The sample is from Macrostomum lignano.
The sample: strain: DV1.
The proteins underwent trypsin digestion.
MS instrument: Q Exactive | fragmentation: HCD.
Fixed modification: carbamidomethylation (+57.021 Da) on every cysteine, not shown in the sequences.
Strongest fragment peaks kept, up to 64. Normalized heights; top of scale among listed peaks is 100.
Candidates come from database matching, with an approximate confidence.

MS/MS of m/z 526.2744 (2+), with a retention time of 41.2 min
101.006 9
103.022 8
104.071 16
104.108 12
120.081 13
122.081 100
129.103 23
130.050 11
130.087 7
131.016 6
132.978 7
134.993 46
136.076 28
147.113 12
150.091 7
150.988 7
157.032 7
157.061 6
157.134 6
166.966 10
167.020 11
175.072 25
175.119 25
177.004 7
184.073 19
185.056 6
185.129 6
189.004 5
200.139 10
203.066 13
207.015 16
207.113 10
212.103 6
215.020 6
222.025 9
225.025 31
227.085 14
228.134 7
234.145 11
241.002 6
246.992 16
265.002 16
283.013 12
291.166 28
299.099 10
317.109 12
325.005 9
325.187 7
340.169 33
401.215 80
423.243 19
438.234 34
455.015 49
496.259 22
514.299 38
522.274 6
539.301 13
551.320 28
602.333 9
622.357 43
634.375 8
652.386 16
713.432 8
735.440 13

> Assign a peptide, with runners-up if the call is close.
  DSNLALFGSK - 99%

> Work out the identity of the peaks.
* 120.081 = imm F
* 129.103 = y1-H2O
* 130.087 = y1-NH3
* 147.113 = y1
* 175.072 = a2
* 185.056 = b2-H2O
* 203.066 = b2
* 234.145 = y2
* 291.166 = y3
* 299.099 = b3-H2O
* 317.109 = b3
* 438.234 = y4
* 551.320 = y5
* 622.357 = y6
* 735.440 = y7

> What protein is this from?
Gelsolin-like domain-containing protein (A0A1I8GS75), residues 58 to 67; the same sequence is also encoded elsewhere (other genes: 5).